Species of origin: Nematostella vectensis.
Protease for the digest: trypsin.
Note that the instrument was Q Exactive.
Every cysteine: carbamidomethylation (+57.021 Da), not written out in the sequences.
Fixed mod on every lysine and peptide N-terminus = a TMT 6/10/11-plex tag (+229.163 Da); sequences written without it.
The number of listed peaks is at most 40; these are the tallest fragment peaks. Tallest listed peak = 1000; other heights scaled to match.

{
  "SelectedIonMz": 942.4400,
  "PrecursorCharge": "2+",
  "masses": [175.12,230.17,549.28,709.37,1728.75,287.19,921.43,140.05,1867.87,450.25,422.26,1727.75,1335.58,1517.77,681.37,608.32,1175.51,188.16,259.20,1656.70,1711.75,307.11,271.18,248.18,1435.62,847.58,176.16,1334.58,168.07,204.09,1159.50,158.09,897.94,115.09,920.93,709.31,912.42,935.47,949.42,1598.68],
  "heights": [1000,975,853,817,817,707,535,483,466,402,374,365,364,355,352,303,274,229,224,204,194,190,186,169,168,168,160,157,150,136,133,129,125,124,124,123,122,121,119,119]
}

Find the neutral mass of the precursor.
Evaluating 2 × (m/z − 1.00728) gives 1882.865 Da.

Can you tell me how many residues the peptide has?
The peptide is 15 residues long.

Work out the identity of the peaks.
175.12	y1+
549.28	y4+
949.42	y8+
1175.51	y10+
287.19	b1+
450.25	b2+
608.32	b4+
709.37	b5+
935.47	b7+
158.09	y1-NH3+
271.18	y2-NH3+
259.20	a1+
422.26	a2+
681.37	a5+
230.17	whole tag

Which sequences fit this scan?
- GYTGTPENGNDCTIR, probability 0.99